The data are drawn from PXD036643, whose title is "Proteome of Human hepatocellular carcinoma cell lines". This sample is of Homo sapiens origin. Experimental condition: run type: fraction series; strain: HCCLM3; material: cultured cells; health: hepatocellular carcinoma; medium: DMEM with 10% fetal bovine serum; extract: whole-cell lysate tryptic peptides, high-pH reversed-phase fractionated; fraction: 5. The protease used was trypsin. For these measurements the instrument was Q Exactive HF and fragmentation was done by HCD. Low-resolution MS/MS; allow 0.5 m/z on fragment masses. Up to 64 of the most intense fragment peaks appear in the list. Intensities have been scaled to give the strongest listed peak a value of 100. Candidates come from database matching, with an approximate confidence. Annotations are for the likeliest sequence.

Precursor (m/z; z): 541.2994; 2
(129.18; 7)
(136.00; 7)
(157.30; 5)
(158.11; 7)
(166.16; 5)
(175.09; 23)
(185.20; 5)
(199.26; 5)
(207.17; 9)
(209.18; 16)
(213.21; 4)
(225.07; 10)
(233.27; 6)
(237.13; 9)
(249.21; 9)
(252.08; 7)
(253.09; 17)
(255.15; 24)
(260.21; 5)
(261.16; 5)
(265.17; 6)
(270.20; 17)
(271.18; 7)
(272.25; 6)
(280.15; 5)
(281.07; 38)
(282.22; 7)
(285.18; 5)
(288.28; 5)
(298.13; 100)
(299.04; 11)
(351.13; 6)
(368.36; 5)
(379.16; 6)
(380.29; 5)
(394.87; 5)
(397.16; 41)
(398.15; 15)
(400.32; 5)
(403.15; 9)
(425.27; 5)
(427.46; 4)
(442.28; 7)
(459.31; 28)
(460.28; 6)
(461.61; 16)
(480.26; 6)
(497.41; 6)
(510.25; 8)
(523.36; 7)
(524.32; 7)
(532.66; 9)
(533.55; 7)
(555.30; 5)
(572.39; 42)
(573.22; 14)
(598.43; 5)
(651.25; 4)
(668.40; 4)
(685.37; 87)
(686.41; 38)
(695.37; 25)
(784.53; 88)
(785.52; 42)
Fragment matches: 175.09 -> y1+, 288.28 -> y2+, 459.31 -> y4+, 572.39 -> y5+, 685.37 -> y6+, 784.53 -> y7+, 461.61 -> y8++, 298.13 -> b2+, 397.16 -> b3+, 510.25 -> b4+, 158.11 -> y1-NH3+, 442.28 -> y4-NH3+, 555.30 -> y5-NH3+, 668.40 -> y6-NH3+, 280.15 -> b2-H2O+, 379.16 -> b3-H2O+, 270.20 -> y2-H2O+ or a2+, 532.66 -> prec-H2O++, 398.15 -> b3+ iso1, 460.28 -> y4+ iso1, 573.22 -> y5+ iso1, 686.41 -> y6+ iso1, 785.52 -> y7+ iso1
Top hit: C[Carbamidomethyl]HVILGNLR
ID confidence: 99%
Close rivals: none found
PTMs: carbamidomethylation on C1
Elemental formula: C46H80N16O12S
Calculated monoisotopic mass: 1080.5862 Da
Error: -1.8 ppm
Backbone bonds with an ion: 7 of 8
Protein: Polyprenal reductase (SRD5A3, Q9H8P0)
Residues: 220-228
Taxon: Homo sapiens
Residues the ladder does not order: G6-N7